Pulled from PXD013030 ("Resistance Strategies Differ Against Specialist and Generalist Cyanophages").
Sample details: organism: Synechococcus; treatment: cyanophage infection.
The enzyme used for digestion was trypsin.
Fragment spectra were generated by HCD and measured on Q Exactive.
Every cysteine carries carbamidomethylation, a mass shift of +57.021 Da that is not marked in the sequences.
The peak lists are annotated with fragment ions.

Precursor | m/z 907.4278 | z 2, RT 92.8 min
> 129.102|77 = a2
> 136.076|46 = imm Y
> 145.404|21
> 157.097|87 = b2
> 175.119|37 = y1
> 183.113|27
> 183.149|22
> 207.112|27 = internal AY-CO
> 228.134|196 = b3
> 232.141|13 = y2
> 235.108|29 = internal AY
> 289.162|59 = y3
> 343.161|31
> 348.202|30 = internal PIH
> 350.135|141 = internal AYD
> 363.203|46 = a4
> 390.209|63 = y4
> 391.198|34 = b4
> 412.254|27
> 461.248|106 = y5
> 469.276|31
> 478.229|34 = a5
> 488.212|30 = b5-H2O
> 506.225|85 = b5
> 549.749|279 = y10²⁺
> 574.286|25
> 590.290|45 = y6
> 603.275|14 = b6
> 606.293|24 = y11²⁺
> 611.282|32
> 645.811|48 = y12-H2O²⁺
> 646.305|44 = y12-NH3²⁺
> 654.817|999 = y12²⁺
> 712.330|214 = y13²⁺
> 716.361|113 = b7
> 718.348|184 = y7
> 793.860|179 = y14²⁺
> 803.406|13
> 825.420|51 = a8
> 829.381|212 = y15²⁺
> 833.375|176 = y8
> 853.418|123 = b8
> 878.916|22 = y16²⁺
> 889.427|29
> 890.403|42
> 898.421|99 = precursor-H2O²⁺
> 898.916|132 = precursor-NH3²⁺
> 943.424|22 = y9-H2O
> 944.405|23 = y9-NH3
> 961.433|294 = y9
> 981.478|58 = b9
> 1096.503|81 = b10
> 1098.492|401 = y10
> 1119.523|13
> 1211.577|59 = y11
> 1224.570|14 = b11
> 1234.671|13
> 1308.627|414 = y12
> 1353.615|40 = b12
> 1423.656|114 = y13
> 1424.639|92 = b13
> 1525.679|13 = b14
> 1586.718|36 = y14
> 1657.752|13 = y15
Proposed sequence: GVAYDPIHQDQEATGGR
P(correct): 99%
Not ruled out: -
Formula: C76H116N24O28; Calculated monoisotopic mass: 1812.8391 Da; Matched intensity: 95%; Residues the ladder does not order: none